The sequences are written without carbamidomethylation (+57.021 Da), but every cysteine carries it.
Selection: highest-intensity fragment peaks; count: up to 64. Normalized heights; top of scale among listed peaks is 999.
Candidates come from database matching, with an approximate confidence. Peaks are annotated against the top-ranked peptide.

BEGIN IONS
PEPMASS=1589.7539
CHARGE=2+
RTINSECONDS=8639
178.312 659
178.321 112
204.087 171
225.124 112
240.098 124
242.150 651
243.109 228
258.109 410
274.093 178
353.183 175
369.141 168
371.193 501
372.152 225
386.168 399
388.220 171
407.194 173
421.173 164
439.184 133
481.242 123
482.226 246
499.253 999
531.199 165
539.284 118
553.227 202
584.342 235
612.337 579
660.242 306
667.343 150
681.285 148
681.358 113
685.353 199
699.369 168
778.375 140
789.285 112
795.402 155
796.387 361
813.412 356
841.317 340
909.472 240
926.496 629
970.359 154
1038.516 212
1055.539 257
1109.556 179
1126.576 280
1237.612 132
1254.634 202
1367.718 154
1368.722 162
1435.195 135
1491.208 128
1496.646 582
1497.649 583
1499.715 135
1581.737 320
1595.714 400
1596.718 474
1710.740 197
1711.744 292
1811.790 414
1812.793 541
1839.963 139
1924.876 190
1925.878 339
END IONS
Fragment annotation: 439.184 = y3+ +QEY, 553.227 = y4+ +N, 681.285 = y5+ +Q, 841.317 = y6+ +C, 970.359 = y7+ +E, 1496.646 = y11+, 1595.714 = y12+ +V, 1710.740 = y13+ +D, 1811.790 = y14+ +T, 1924.876 = y15+ +I, 242.150 = b2+ +IQ, 371.193 = b3+ +E, 499.253 = b4+ +Q, 612.337 = b5+ +I, 699.369 = b6+ +S, 813.412 = b7+ +N, 926.496 = b8+ +L, 1055.539 = b9+ +E, 1126.576 = b10+ +A, 1254.634 = b11+ +Q, 1367.718 = b12+ +I, 421.173 = y3-H2O+, 225.124 = b2-NH3+, 353.183 = b3-H2O+, 481.242 = b4-H2O+, 482.226 = b4-NH3+, 681.358 = b6-H2O+, 795.402 = b7-H2O+, 796.387 = b7-NH3+, 909.472 = b8-NH3+, 1038.516 = b9-NH3+, 1109.556 = b10-NH3+, 1237.612 = b11-NH3+, 584.342 = a5+, 240.098 = QE-H2O internal, 243.109 = QN internal, 258.109 = QE internal, 372.152 = NQE internal, 386.168 = QEQ internal, 531.199 = CQNQ internal, 1368.722 = b12+ M+1, 1497.649 = y11+ M+1, 1596.718 = y12+ M+1, 1711.744 = y13+ M+1, 1812.793 = y14+ M+1, 1925.878 = y15+ M+1
Possible peptides:
1. IQEQISNLEAQITDVRQEIECQNQEY | firm
Formula: C132H212N38O51S
Theoretical neutral mass: 3177.4884 Da
Precursor mass error: +1.5 ppm
Intensity explained: 80%
Bonds covered: 19 of 25
Source protein: Keratin, type I cytoskeletal 9 (KRT9, P35527)
Location: 412-437
Organism: Homo sapiens
Order not shown by the fragments: I1-Q2, R16-I19, Q24-Y26

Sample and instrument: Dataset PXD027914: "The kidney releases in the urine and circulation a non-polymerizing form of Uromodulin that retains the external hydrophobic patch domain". Species sampled: Homo sapiens. Experimental condition: method: Orbitrap Fusion Lumos, chymotrypsin digest, EThcD. Peptides were generated by digestion with chymotrypsin. Fragmentation | HCD.